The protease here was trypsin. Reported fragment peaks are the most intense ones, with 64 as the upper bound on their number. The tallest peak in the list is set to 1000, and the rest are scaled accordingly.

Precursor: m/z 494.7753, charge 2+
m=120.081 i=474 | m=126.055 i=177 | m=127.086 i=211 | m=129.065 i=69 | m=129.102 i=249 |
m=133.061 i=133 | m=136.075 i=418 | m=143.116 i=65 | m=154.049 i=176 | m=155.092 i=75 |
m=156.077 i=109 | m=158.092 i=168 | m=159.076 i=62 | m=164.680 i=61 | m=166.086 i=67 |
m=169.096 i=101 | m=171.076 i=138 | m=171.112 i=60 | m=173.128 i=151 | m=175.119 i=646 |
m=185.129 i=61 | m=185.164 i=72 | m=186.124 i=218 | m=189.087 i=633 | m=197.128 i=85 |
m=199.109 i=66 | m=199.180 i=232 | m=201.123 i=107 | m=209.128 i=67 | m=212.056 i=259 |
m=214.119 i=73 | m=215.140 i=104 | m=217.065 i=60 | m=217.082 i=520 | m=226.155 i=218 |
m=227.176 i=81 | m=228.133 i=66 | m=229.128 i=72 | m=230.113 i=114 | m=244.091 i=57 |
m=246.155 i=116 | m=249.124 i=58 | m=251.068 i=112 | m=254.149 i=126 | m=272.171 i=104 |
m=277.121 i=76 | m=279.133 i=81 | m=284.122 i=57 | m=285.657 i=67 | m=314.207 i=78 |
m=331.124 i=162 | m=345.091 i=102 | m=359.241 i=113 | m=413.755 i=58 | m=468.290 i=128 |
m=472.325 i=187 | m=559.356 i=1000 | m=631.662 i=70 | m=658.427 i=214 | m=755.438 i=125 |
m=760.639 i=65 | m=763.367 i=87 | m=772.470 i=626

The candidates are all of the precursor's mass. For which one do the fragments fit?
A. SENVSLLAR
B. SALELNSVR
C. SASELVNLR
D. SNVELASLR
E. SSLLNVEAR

A, SENVSLLAR. Totals of matched b and y ions: 9 for A, 2 for B, 2 for C, 2 for D and 2 for E.

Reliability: firm, 99%
Explained peaks: y1-NH3 at 158.092, internal SL-CO at 173.128, y1 at 175.119, internal LA at 185.129, internal NV-CO at 186.124, a2 at 189.087, internal LL-CO at 199.180, internal SL at 201.123, internal NV at 214.119, b2 at 217.082, internal LL at 227.176, y2-NH3 at 229.128, internal EN at 244.091, y2 at 246.155, internal SLL at 314.207, b3 at 331.124, y3 at 359.241, y4 at 472.325, y5 at 559.356, y6 at 658.427, y7-NH3 at 755.438, y7 at 772.470